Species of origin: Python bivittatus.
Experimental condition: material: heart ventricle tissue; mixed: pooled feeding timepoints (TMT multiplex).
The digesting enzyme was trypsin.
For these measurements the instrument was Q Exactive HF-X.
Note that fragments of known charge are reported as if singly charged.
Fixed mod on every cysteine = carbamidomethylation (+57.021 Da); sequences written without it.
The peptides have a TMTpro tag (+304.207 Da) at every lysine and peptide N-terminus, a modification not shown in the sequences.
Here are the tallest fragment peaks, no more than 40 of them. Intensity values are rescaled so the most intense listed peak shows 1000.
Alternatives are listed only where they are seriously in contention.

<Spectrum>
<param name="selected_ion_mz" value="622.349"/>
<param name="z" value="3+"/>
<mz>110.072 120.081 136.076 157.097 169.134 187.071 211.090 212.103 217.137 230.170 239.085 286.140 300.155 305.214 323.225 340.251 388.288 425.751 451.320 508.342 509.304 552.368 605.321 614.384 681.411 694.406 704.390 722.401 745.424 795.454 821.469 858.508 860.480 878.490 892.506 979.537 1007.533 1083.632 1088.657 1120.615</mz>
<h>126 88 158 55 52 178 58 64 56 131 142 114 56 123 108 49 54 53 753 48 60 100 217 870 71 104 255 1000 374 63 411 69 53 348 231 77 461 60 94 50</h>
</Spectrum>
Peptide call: SSGSVVGELMYK
Posterior probability: 99%
Formula: C70[13C]14H139N15[15N]4O25S
Matched intensity: 77%
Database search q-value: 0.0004
Organism: Python bivittatus
Measured neutral mass: 1864.025 Da
Residues the ladder does not order: S1-V5
Peak assignments: 722.401 is b5 | 614.384 is y2 | 451.320 is y1 | 1007.533 is b8 | 821.469 is b6 | 745.424 is y3 | 878.490 is b7 | 704.390 is b5-H2O | 605.321 is b4-H2O | 187.071 is int(GE) | 136.076 is Y immonium | 305.214 is whole tag | 286.140 is int(VGE) | 694.406 is a5 | 979.537 is a8 | 858.508 is y4 | 300.155 is int(GEL) | 157.097 is int(VG) | 860.480 is b7-H2O | 1120.615 is b9